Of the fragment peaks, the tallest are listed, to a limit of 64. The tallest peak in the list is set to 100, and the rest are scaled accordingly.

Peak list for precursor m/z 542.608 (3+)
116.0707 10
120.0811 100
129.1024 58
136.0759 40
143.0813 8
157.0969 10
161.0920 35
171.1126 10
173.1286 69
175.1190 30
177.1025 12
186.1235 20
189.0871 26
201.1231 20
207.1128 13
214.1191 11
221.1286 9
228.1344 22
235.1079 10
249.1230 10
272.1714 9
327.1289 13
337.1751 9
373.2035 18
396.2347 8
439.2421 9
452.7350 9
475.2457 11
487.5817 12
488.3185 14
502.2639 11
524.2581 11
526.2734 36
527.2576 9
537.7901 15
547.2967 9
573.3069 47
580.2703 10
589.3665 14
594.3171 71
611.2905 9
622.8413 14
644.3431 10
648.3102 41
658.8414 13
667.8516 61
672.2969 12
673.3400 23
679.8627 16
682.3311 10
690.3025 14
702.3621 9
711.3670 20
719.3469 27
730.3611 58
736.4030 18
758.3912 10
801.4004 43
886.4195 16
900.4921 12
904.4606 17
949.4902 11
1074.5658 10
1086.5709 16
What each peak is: 175.1190 is y1 +R, 524.2581 is y4 +PHD, 611.2905 is y5 +S, 682.3311 is y6 +A, 886.4195 is y8 +GF, 157.0969 is b1 +(+57.02)-V, 214.1191 is b2 +G, 129.1024 is a1, 186.1235 is a2, 228.1344 is int. GGL, 120.0811 is imm F
Sequence: (+57.02)-VGGLNLEGFASPHDR (0.50); or VGGLNLE(+57.02)GFASPHDR (0.15); or another sequence or form (0.35)
Neutral mass: 1624.802 Da

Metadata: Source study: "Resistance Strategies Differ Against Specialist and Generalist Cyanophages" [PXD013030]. Sample conditions: organism: Synechococcus; treatment: cyanophage infection. Proteolytic enzyme: trypsin. For these measurements the instrument was Q Exactive and fragmentation was done by HCD.